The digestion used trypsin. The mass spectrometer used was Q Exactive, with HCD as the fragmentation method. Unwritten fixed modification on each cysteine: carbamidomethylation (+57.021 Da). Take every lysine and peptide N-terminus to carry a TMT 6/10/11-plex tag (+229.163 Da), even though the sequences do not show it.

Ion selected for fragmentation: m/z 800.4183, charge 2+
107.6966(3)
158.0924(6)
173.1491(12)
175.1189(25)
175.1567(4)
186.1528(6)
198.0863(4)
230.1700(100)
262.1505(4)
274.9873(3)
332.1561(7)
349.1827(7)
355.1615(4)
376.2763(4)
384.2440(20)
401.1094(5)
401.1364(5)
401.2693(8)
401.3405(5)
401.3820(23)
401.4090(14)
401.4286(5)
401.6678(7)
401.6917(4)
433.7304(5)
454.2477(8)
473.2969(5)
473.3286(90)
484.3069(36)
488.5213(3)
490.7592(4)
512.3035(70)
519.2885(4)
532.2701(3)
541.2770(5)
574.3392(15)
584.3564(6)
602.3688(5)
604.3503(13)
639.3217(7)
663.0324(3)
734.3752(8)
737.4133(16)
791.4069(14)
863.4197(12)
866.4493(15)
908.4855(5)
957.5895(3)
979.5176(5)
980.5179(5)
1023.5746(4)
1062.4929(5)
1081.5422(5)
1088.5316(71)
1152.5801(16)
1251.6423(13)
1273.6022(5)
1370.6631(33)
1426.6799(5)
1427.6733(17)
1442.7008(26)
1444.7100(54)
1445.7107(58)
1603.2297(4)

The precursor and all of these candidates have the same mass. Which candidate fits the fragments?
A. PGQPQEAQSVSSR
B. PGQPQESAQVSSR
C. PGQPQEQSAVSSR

Choice C (PGQPQEQSAVSSR). Matching b and y ions: 13 for A, 13 for B and 15 for C.

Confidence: 99%
Labelled peaks:
158.0924  y1-NH3
175.1189  y1
230.1700  intact tag
262.1505  y2
332.1561  y3-NH3
349.1827  y3
355.1615  internal-PQE
384.2440  b2
484.3069  a3
512.3035  b3
519.2885  y5
734.3752  y7
737.4133  b5
791.4069  parent-H2O++
863.4197  y8
866.4493  b6
1081.5422  b8
1088.5316  y10
1152.5801  b9
1251.6423  b10
1273.6022  y12